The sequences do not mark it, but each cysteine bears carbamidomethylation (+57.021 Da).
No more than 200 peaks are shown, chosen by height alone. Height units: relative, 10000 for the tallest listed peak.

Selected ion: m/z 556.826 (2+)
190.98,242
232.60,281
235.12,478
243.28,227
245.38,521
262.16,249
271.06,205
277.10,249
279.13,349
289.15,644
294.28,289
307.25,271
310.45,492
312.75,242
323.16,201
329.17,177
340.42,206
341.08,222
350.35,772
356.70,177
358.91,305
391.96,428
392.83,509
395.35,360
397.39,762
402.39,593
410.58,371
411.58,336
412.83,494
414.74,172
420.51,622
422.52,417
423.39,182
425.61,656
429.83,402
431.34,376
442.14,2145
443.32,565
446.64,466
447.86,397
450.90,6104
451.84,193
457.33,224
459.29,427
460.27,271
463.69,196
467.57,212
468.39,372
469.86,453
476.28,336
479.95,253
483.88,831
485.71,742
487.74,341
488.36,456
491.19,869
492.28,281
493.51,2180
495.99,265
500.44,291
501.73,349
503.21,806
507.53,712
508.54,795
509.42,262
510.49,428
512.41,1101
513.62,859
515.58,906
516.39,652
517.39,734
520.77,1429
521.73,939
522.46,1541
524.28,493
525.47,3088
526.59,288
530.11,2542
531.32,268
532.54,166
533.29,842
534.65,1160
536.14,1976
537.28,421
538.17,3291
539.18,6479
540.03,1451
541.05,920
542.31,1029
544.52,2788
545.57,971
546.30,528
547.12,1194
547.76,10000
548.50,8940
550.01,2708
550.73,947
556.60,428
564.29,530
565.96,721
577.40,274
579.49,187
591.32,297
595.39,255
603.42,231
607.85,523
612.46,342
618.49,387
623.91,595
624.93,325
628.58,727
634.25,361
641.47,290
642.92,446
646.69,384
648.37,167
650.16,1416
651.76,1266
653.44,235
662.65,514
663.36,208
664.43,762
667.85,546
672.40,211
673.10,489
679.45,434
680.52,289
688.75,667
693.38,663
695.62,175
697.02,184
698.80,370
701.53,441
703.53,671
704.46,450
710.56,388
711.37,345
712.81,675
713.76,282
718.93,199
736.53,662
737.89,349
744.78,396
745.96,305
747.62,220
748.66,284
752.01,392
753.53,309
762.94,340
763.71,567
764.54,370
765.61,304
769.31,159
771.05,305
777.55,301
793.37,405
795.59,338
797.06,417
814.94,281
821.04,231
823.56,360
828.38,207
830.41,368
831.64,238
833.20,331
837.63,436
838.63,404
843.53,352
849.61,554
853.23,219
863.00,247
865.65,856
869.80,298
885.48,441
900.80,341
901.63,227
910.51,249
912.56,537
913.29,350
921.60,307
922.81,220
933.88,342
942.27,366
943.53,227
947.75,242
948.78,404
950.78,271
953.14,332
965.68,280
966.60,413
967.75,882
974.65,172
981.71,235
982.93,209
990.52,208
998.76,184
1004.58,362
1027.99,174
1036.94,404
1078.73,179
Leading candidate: VIHTVGPVYK (95%)
Molecular formula: C53H85N13O13; Share of listed intensity explained: 21%; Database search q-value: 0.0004
Fragment ions: 450.90 b4; 550.01 b5; 547.76 prec-18^2+; 548.50 prec-17^2+; 451.84 b4 M+1

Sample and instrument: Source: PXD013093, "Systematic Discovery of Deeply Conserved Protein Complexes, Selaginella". Taxon: Selaginella moellendorffii. Conditions of this sample: run type: fraction series; material: green tissue; extract: native protein extract, size exclusion chromatography; fraction: SEC fraction 33. Proteins were subjected to digestion with trypsin. Spectra from Orbitrap Fusion Lumos. Low-resolution MS/MS; allow 0.5 m/z on fragment masses.